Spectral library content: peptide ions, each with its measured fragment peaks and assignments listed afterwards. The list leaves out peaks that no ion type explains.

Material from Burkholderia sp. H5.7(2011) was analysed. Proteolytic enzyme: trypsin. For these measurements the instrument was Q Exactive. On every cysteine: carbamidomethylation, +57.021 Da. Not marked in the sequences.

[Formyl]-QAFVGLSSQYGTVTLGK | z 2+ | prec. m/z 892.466
```
129.102	0.24 y1-H2O
136.075	0.19 Y immonium
147.113	0.06 y1
157.060	0.07 b1
186.121	0.07 y2-H2O
204.133	0.31 y2
228.097	1.00 b2
304.164	0.07 FVG internal
347.168	0.39 a3
375.165	0.93 b3
418.263	0.35 y4
474.236	0.35 b4
517.330	0.06 y5
531.255	0.56 b5
675.397	0.21 y7
838.456	0.19 y8
1053.543	0.20 y10
1140.573	0.41 y11
1253.669	0.07 y12
1310.693	0.42 y13
1409.741	0.09 y14
```
Estimated probability: 90%